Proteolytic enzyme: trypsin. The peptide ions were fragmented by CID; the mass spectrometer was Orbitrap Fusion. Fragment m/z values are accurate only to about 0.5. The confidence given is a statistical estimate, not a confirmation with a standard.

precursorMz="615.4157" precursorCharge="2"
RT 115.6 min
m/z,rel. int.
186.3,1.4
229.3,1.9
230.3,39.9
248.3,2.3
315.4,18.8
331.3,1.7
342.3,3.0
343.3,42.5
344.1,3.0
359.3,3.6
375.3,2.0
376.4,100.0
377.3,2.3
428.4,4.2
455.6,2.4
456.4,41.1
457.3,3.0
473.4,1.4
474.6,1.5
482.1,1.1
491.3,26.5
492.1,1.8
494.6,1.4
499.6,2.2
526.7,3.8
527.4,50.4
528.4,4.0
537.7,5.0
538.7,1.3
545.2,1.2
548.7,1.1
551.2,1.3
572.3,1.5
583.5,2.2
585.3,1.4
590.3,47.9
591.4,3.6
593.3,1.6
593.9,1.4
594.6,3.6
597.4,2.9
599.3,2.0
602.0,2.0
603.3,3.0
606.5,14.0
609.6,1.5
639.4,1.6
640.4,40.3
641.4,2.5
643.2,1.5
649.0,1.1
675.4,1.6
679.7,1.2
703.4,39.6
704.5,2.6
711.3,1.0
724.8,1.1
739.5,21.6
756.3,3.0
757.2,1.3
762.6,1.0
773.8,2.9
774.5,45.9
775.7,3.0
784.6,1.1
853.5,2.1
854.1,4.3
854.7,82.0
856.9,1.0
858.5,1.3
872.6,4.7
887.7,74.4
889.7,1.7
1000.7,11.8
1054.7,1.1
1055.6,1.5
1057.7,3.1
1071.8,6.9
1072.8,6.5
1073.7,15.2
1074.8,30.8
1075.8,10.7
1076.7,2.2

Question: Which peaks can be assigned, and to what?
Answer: {"y1": 376.4, "b6": 854.7, "y6": 887.7, "b3": 527.4, "y3": 590.3, "y5": 774.5, "b1": 343.3, "b2": 456.4, "b4": 640.4, "y4": 703.4, "y2": 491.3, "b5": 739.5, "a1": 315.4, "p-18^2+": 606.5, "a2": 428.4, "b3 isotope": 528.4, "y3 isotope": 591.4, "y1-17": 359.3, "b2 isotope": 457.3, "y5 isotope": 775.7, "y4 isotope": 704.5, "b4 isotope": 641.4, "y1 isotope": 377.3}

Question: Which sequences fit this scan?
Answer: [+229.1629]-ILAIVDK[+229.1629] (0.85); [+229.1629]-LLALVDK[+229.1629] (0.15)